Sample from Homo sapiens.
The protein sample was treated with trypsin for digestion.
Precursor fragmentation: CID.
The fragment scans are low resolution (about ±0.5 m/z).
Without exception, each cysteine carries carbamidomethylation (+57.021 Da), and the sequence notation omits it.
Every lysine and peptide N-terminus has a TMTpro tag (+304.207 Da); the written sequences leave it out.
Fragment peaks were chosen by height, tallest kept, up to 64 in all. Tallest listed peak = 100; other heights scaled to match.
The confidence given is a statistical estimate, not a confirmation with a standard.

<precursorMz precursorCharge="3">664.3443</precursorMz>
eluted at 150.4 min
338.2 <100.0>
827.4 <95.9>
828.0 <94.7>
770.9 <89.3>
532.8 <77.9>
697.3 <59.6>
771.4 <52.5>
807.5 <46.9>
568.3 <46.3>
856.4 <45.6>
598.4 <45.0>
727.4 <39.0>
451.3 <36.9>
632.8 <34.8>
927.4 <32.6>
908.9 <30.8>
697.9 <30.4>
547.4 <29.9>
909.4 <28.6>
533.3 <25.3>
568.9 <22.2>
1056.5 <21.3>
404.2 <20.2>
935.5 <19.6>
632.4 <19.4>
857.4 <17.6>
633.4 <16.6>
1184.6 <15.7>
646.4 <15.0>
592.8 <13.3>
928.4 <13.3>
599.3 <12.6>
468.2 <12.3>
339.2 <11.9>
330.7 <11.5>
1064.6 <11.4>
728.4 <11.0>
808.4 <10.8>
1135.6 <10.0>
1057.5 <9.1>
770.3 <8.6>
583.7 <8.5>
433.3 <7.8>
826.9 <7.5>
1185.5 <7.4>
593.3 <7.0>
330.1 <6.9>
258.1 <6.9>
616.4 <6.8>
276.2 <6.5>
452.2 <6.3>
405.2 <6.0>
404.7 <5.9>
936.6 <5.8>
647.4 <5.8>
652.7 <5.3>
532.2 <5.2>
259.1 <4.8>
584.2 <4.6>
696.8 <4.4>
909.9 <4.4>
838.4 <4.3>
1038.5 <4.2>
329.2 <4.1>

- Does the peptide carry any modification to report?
  No, nothing to report.

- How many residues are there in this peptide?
  It contains 13 residues.

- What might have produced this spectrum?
  QNLFQEAEEFLYR
P(correct): 99%

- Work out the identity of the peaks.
  330.7 b3^2; 338.2 y2; 404.2 b4^2; 451.3 y3; 452.2 y3+i; 468.2 b5^2; 532.8 b6^2; 547.4 b2; 568.3 b7^2; 592.8 y9^2; 598.4 y4; 599.3 y4+i; 632.4 a3; 632.8 b8^2; 697.3 b9^2; 727.4 y5; 728.4 y5+i; 770.9 b10^2; 807.5 b4; 808.4 b4+i; 827.4 b11^2; 838.4 y6-H2O; 856.4 y6; 857.4 y6+i; 908.9 b12^2; 927.4 y7; 928.4 y7+i; 935.5 b5; 936.6 b5+i; 1038.5 y8-H2O; 1056.5 y8; 1057.5 y8+i; 1064.6 b6; 1135.6 b7; 1184.6 y9; 1185.5 y9+i